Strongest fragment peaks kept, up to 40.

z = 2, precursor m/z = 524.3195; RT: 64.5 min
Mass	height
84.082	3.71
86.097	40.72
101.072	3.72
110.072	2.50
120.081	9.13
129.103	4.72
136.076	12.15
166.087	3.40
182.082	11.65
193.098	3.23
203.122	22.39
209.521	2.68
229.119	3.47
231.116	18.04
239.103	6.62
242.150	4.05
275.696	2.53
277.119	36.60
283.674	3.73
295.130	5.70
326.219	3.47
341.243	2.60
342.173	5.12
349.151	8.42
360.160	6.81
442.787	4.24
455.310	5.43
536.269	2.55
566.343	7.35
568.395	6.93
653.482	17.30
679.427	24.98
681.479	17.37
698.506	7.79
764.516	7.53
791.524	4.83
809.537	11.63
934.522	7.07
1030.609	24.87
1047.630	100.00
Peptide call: GRIKLLQGY (firm, 99%)
PTMs: none; Elemental formula: C48H82N14O12; Calculated monoisotopic mass: 1046.6237 Da; Error: +0.7 ppm; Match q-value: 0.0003; Protein: Dystonin (DST, Q03001); Taxon: Homo sapiens; Measured neutral mass: 1046.624 Da; Residues whose order the peaks leave open: G1-K4
Ion assignments: p (1047.630), Imm-L/I (86.097), b6 (681.479), a6 (653.482), Imm-Y (136.076), y1 (182.082), b7 (809.537), y3-H2O (349.151), b5 (568.395), y2 (239.103), b4 (455.310), b7-H2O (791.524), Imm-Q (101.072), Imm-K-NH3 (84.082), b6++ (341.243), b5-H2O++ (275.696)

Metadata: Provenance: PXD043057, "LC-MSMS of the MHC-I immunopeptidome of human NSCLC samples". Sample source (organism): Homo sapiens. Experimental condition: material: lung tumor tissue; clinical group: non-small cell lung carcinoma; extract: MHC class I immunoprecipitation (W6/32), eluted peptides. Take into account that no protease digestion was applied to these peptides. Which instrument? orbitrap.